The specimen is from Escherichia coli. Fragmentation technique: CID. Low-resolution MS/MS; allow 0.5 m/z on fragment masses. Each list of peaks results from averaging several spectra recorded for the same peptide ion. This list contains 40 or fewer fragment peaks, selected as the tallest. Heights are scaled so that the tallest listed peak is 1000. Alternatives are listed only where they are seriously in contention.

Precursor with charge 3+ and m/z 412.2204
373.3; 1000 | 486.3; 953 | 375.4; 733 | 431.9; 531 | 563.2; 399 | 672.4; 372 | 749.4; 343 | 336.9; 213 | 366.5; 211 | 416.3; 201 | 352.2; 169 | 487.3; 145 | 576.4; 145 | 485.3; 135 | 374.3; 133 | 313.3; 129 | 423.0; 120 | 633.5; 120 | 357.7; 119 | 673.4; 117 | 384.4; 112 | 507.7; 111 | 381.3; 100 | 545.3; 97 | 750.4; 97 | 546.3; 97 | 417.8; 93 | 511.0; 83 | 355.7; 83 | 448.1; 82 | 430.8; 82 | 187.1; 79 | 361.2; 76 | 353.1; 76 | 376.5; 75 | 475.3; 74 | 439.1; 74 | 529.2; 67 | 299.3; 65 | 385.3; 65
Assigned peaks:
y3: 373.3
y4: 486.3
y5: 672.4
y5(2+): 336.9
y8(2+): 511.0
b4: 416.3
b5: 563.2
b6: 749.4
b6(2+): 375.4
b7(2+): 431.9
y3+i: 374.3
y4+i: 487.3
y5+i: 673.4
b6+i: 750.4
Top hit: LTSNFWLPEK [almost certain, 99%]
Chemical formula: C59H87N13O16; Monoisotopic mass: 1233.6394 Da; Intensity explained: 67%; Bonds covered: 5 of 9; Protein: Ribonucleoside-diphosphate reductase 2 subunit beta (nrdF, P37146); Protein positions: 26-35; Protein's organism: Escherichia coli; Order not shown by the fragments: L1-T2, S3-N4, P8-K10